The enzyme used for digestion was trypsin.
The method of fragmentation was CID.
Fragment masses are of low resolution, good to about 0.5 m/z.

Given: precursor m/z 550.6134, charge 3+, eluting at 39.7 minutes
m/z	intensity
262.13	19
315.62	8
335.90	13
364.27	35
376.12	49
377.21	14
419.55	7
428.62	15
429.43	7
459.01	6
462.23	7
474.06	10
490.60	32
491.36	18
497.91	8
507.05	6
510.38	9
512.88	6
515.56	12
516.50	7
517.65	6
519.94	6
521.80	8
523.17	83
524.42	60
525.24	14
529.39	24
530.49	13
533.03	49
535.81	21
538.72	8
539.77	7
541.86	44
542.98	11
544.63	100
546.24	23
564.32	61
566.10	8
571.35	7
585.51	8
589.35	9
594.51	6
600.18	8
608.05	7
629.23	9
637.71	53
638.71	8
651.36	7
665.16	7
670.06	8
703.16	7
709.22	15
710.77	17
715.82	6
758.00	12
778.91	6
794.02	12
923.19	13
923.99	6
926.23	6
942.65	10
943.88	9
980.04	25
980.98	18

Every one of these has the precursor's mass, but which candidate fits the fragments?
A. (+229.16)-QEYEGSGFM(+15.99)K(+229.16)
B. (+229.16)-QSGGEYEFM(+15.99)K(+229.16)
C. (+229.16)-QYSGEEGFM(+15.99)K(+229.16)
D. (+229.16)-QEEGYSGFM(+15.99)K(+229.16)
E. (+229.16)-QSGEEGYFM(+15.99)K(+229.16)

The answer is C.

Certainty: 99%
Peak annotations:
- precursor-H2O+++, 544.63
- y2, 523.17
- b8++, 564.32
- b9++, 637.71
- y1, 376.12
- y4++, 364.27
- b7++, 490.60
- y2++, 262.13
- y5++, 428.62
- y4-H2O, 709.22
- y1 M+1, 377.21
- b6, 923.19
- y3, 670.06
- y7++, 521.80
- b6++, 462.23
- b3, 608.05
- b4, 665.16
- b6 M+1, 923.99